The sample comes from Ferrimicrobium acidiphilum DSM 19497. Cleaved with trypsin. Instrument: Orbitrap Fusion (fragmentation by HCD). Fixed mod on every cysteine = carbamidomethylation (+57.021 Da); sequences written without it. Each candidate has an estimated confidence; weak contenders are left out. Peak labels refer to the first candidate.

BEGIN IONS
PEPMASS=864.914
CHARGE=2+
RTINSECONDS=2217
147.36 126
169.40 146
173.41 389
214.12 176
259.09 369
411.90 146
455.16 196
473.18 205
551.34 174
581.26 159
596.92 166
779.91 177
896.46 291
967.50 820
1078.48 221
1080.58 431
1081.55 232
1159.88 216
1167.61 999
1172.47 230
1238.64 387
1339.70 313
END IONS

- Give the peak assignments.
  896.46	y(7)
967.50	y(8)
1080.58	y(9)
1167.61	y(10)
1238.64	y(11)
1339.70	y(12)
259.09	b(2)
473.18	b(4)-H2O
214.12	int(VN)

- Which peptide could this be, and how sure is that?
  EEMTASLAEVNYMIK
How sure: very high
Other candidates: nothing close